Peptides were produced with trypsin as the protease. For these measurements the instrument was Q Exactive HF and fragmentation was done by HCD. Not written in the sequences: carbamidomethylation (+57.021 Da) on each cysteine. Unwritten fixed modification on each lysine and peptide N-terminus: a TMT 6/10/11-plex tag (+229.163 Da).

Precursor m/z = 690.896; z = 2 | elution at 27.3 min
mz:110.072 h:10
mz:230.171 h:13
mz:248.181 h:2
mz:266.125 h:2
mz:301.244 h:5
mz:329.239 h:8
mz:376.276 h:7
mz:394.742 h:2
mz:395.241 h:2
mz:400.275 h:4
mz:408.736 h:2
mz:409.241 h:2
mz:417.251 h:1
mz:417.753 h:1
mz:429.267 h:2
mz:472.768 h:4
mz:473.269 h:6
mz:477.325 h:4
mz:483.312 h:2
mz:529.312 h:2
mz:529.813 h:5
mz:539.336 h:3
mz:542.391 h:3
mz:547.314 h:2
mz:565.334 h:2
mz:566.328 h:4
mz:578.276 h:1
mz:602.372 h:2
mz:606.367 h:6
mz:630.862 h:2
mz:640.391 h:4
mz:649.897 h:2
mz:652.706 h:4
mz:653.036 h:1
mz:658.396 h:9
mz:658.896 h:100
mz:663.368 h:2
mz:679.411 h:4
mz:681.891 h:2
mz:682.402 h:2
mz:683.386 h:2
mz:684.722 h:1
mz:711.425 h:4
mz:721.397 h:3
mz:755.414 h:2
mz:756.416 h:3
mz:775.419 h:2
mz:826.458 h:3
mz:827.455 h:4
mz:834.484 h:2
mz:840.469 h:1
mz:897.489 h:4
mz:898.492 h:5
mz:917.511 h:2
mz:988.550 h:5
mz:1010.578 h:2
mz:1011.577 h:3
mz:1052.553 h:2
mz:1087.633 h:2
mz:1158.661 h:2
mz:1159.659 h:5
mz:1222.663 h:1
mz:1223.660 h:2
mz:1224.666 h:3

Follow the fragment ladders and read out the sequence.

The neutral mass calculated from the precursor m/z 690.896 and charge 2+ is 1379.777 Da.

y series, reading in from the C-terminus, initial value water plus a proton (19.018):
y1 376.276: +357.258 = K(+229.16)
y2 477.325: +101.049 = T
y3 606.367: +129.042 = E
y4 721.397: +115.030 = D
y5 834.484: +113.087 = L/I
y7 1052.553: +218.069 = maybe A + M(+15.99), or M + S; order not shown
How far from the last y ion to MH+? 328.23 = V with the terminal +229.16

b ions: N-terminus first, starting mass one proton (1.007):
b1 329.239: +328.232 = V with the terminal +229.16
b2 400.275: +71.036 = A
b3 547.314: +147.039 = M(+15.99)
b5 775.419: +228.105 = maybe D + L/I, or E + V, or M + P, or N + N; order not shown
End of the b ladder to MH+ - H2O: 587.36 = an open gap

The match is the peptide VAM(ox)IDETK. Its calculated mass is 1379.774 Da. The masses do not tell L from I, so that choice is not read from the ladders.

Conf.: very strong, 99%
Peak identities: 376.276 (y1); 477.325 (y2); 606.367 (y3); 721.397 (y4); 834.484 (y5); 1052.553 (y7); 329.239 (b1); 400.275 (b2); 547.314 (b3); 775.419 (b5); 408.736 (y5-H2O++); 917.511 (y6-CH4SO); 988.550 (y7-CH4SO); 483.312 (b3-CH4SO); 711.425 (b5-CH4SO); 840.469 (b6-CH4SO); 301.244 (a1); 658.896 (p-CH4SO++); 681.891 (p-H2O++); 230.171 (intact tag)